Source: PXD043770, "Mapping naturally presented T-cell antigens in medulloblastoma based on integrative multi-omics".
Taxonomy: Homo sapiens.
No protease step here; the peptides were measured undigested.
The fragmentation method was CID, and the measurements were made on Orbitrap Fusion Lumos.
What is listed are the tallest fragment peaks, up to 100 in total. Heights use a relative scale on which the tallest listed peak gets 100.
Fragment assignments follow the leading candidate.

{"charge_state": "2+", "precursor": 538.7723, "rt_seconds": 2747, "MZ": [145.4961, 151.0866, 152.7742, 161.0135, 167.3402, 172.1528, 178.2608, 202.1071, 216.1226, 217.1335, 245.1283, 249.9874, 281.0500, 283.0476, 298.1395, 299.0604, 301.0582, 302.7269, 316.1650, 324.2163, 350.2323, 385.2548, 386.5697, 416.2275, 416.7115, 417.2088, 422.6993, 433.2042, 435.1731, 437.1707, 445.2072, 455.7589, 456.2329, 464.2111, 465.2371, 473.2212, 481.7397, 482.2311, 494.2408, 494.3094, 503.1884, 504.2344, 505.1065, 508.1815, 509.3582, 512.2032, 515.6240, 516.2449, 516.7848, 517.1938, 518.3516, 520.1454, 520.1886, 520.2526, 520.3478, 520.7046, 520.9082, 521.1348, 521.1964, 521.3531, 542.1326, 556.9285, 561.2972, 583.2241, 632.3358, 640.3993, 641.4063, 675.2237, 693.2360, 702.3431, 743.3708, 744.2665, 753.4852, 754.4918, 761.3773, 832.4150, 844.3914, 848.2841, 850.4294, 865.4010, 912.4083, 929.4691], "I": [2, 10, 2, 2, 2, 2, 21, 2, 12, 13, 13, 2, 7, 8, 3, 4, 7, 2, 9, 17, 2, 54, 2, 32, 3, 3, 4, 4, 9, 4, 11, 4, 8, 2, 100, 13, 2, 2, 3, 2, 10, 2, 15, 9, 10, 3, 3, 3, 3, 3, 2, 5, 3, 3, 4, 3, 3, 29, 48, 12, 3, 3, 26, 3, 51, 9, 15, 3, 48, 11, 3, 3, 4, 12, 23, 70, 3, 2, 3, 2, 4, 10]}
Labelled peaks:
217.1335  a2
245.1283  b2
298.1395  internal-PAE
316.1650  b3
416.7115  y8(2+)
422.6993  b8(2+)
445.2072  b4
456.2329  y9-18(2+)
465.2371  y9(2+)
473.2212  b9(2+)
516.2449  b5
561.2972  y5
632.3358  y6
743.3708  y7-18
761.3773  y7
832.4150  y8
844.3914  b8
929.4691  y9
ID: FPAEAGRDTL
Conf.: confident
Could also be: none
Error: +0.2 ppm; Share of listed intensity explained: 41%; Backbone bonds with an ion: 7 of 9; Source protein: Ubiquitin carboxyl-terminal hydrolase 10 (USP10, Q14694); Position in protein: 255-264; Taxon: Homo sapiens
Probable co-eluting peptide: DPYSDDPRL, charge 2, m/z 539.25; its peaks: y3 385.2548, b6 693.2360, y6 702.3431, y7 865.4010